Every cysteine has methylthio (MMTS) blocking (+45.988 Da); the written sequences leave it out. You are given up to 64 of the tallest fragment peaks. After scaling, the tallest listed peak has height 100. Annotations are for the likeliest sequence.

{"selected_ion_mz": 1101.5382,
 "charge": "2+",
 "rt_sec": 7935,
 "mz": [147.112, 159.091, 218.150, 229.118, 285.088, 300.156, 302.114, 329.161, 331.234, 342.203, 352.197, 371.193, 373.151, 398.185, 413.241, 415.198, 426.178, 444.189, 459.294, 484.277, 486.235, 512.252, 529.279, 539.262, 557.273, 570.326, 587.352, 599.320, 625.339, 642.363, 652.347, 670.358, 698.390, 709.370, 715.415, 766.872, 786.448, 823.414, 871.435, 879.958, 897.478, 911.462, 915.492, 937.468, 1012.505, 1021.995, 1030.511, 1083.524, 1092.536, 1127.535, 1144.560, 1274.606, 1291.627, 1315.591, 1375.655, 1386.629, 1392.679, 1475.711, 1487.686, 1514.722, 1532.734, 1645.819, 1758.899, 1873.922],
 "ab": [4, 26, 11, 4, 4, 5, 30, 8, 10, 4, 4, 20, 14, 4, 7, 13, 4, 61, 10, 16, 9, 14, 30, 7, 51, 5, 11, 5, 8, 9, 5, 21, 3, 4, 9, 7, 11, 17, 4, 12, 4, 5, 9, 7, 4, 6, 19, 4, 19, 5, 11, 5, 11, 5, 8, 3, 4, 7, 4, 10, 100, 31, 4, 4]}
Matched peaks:
| m/z | ion |
|---|---|
| 147.11 | y1 +K |
| 218.15 | y2 +A |
| 331.23 | y3 +L |
| 459.29 | y4 +Q |
| 587.35 | y5 +Q |
| 715.42 | y6 +Q |
| 786.45 | y7 +A |
| 915.49 | y8 +E |
| 1030.51 | y9 +D |
| 1144.56 | y10 +N |
| 1291.63 | y11 +F |
| 1392.68 | y12 +T |
| 1475.71 | y13 +T[Dehydrated] |
| 1532.73 | y14 +G |
| 766.87 | y14^2 |
| 1645.82 | y15 +L |
| 823.41 | y15^2 |
| 1758.90 | y16 +L |
| 879.96 | y16^2 |
| 1873.92 | y17 +D |
| 937.47 | y17^2 |
| 329.16 | b3 +AAW |
| 444.19 | b4 +D |
| 557.27 | b5 +L |
| 670.36 | b6 +L |
| 911.46 | b9 +GT[Dehydrated]T |
| 1487.69 | b14 |
| 570.33 | y5-NH3 |
| 698.39 | y6-NH3 |
| 897.48 | y8-H2O |
| 1012.51 | y9-H2O |
| 1127.54 | y10-NH3 |
| 1274.61 | y11-NH3 |
| 1375.66 | y12-NH3 |
| 1514.72 | y14-H2O |
| 871.44 | y16-NH3^2 |
| 1022.00 | y18-NH3^2 |
| 426.18 | b4-H2O |
| 539.26 | b5-H2O |
| 652.35 | b6-H2O |
| 709.37 | b7-H2O |
| 529.28 | a5 |
| 642.36 | a6 |
| 1092.54 | prec-H2O^2 |
| 229.12 | int. DL |
| 302.11 | int. WD |
| 342.20 | int. DLL |
| 373.15 | int. AWD |
| 415.20 | int. WDL |
| 486.24 | int. AWDL |
| 159.09 | imm. W |
Candidate: AAWDLLGT[Dehydrated]TFNDEAQQQLAK
Confidence: probable, 90%
Alternative assignments: none
Mods: dehydration on T8
Chemical formula: C98H148N26O32
Calculated monoisotopic mass: 2201.0753 Da
Precursor error: -6.1 ppm
Share of listed intensity explained: 88%
Bond coverage: 17 of 19
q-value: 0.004
Organism: Heligmosomoides polygyrus

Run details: The analysed material came from Heligmosomoides polygyrus bakeri. Sample conditions: material: excretory-secretory products; time: L4 stage (6 days post infection). Cleaved with trypsin. The instrument used was LTQ Orbitrap Elite.